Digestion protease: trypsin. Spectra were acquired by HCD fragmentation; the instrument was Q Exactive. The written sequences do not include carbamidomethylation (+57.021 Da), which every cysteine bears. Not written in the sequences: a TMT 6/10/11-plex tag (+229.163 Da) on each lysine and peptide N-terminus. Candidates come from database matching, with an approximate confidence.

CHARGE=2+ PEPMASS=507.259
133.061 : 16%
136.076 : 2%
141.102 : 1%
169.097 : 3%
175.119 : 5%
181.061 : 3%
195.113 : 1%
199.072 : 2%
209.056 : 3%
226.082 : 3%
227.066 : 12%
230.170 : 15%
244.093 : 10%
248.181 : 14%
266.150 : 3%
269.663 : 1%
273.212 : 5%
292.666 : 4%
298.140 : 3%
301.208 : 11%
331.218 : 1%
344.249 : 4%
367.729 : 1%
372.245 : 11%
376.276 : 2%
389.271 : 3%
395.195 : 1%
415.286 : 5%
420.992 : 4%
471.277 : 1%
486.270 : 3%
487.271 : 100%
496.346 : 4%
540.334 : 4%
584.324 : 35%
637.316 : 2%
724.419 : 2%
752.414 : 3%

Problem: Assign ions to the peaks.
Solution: 133.061 y1; 141.102 int. PA-CO; 169.097 int. PA; 195.113 int. PP; 230.170 cleaved tag; 244.093 y2-H2O; 266.150 int. PPA; 273.212 a1; 298.140 int. PAE; 301.208 b1; 344.249 a2; 372.245 b2; 395.195 int. PPAE; 487.271 b3; 584.324 b4; 724.419 a6; 752.414 b6

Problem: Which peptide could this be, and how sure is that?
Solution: AADPPAEN - firm, 99%

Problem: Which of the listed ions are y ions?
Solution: y1.